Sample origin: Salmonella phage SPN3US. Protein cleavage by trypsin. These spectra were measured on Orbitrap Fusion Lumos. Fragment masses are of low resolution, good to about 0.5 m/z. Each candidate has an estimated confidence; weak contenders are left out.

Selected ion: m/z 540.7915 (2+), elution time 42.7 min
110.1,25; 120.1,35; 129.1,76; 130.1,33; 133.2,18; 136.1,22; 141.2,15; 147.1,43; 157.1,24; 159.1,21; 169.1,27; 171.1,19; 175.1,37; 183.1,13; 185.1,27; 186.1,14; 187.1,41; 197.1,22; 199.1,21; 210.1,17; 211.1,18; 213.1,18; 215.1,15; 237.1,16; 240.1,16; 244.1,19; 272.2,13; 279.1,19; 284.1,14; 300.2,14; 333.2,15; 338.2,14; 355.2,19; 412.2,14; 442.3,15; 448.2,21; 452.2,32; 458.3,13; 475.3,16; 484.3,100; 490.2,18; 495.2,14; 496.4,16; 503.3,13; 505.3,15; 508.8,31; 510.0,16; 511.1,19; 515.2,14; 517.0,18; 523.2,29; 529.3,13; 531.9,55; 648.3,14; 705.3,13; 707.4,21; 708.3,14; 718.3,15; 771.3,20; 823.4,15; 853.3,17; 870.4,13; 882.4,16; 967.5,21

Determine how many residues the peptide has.
It has 9 residues.

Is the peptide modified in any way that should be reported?
Yes - oxidation on M4.

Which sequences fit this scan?
IPVM(ox)QYSVK
Estimated probability: 99%

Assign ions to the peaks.
147.1 (y1), 333.2 (y3), 496.4 (y4), 771.3 (y6), 870.4 (y7), 967.5 (y8), 484.3 (y8^2), 211.1 (b2), 129.1 (y1-H2O), 183.1 (a2), 531.9 (p-H2O^2), 136.1 (immonium Y)